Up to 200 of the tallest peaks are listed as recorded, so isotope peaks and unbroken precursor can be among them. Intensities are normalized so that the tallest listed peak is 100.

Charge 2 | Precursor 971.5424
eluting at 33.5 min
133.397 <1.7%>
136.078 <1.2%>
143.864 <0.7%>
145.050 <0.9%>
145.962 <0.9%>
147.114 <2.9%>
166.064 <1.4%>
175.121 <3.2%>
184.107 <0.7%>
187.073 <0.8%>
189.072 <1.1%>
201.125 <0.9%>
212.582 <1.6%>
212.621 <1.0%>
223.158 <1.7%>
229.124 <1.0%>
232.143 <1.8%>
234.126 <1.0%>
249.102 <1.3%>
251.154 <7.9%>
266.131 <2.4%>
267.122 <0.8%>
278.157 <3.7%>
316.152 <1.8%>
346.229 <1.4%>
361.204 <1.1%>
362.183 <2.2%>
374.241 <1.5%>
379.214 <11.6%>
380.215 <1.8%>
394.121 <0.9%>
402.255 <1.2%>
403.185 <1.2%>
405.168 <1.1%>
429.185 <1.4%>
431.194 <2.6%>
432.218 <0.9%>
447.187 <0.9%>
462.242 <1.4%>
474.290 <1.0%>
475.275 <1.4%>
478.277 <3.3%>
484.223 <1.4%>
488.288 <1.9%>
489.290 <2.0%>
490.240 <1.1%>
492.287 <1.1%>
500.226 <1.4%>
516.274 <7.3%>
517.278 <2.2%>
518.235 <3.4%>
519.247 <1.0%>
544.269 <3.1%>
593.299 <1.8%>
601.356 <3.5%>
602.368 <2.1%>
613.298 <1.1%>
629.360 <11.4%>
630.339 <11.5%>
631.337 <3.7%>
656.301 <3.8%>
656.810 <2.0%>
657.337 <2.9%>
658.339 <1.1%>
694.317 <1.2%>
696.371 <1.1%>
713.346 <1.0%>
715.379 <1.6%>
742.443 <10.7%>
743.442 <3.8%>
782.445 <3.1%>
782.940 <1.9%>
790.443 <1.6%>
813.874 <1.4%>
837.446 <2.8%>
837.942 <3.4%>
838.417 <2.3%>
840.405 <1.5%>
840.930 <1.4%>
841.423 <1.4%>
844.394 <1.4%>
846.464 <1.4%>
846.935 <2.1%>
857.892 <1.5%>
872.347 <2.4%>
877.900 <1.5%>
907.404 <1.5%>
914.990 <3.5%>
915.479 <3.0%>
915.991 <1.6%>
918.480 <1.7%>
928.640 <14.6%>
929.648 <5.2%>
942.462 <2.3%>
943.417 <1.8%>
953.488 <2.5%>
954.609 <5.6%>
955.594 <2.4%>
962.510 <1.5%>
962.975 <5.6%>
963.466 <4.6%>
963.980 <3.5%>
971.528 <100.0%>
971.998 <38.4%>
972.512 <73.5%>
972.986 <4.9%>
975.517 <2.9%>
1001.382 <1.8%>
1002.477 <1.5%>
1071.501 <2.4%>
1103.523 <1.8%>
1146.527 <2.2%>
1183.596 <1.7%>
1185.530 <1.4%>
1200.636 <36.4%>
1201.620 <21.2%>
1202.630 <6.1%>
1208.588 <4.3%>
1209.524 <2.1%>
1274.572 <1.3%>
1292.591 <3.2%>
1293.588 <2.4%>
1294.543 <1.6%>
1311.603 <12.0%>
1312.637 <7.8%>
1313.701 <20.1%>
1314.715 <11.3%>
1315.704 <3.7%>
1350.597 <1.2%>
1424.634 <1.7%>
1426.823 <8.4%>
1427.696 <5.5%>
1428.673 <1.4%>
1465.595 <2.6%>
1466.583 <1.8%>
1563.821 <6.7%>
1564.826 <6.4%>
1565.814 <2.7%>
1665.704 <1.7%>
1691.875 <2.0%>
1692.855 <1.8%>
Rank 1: IHQHILPQGQGMLSGIGR (confidence 99%)
Elemental formula: C84H140N28O23S
Monoisotopic mass: 1941.0367 Da
Order not shown by the fragments: P7-Q8, G11-M12, G15-I16
Peak annotations: 1200.636 = y12; 1313.701 = y13; 379.214 = b3; 629.360 = b5; 1314.715 = y13 M+1; 742.443 = b6; 251.154 = b2; 516.274 = b4; 743.442 = b6 M+1; 914.990 = y17++; 837.942 = y16-NH3++; 175.121 = y1; 975.517 = y10; 837.446 = y16-H2O++; 362.183 = b3-NH3; 517.278 = b4 M+1; 602.368 = y6; 489.290 = y5; 232.143 = y2; 380.215 = b3 M+1; 223.158 = a2; 918.480 = y9; 1183.596 = y12-NH3; 790.443 = y8; 846.464 = y16++; 402.255 = y4; 403.185 = internal-HQH; 361.204 = b3-H2O

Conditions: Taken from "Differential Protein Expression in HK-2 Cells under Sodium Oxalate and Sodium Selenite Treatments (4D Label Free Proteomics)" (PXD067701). Source organism: Homo sapiens. Human proximal tubular HK-2 cells were exposed to sodium oxalate (with sodium selenite also studied) to investigate oxalate-induced injury and ferroptosis by label-free proteomics. These runs hold untreated HK-2 cells and sodium oxalate-treated cells, three replicates each. Conditions of this sample: strain: HK-2; material: cells. The protein sample was treated with trypsin for digestion. Mass spectrometer: Q Exactive. Fragmentation method: HCD.